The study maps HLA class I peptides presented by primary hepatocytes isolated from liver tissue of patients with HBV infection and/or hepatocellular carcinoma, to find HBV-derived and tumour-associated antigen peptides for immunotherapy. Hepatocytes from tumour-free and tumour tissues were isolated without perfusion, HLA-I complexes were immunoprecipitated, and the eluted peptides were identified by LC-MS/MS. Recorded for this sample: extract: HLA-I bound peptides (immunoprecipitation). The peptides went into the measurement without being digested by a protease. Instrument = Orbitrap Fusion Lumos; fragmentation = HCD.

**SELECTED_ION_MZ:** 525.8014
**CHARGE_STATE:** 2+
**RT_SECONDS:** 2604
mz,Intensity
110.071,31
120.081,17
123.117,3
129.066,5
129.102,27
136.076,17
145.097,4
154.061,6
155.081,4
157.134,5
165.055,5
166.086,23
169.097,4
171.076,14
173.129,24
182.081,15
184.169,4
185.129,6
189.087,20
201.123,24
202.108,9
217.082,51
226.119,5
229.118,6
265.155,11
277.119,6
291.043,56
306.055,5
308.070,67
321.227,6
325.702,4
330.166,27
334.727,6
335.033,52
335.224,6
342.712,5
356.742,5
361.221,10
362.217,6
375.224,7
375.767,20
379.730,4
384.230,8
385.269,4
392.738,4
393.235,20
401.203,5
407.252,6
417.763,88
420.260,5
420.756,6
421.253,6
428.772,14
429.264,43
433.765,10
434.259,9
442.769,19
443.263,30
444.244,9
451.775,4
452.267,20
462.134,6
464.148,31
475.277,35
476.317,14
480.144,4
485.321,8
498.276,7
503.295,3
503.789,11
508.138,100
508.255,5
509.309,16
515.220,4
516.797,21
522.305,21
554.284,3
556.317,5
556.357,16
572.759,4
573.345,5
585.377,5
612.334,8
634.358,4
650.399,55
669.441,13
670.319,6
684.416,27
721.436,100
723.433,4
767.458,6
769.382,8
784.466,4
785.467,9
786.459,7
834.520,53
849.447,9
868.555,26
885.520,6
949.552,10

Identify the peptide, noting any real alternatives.
TDLAKRTVF [98%]

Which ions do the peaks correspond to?
120.081 [immonium F], 166.086 [y1+], 189.087 [a2+], 217.082 [b2+], 265.155 [y2+], 325.702 [y5++], 330.166 [b3+], 361.221 [y6++], 401.203 [b4+], 417.763 [y7++], 434.259 [b8-H2O++], 443.263 [b8++], 475.277 [y8++], 485.321 [int KRTV], 516.797 [prec-H2O++], 522.305 [y4+], 650.399 [y5+], 721.436 [y6+], 834.520 [y7+], 885.520 [b8+], 949.552 [y8+]

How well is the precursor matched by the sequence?
Theory gives m/z 525.8007; the error is then +1.2 ppm.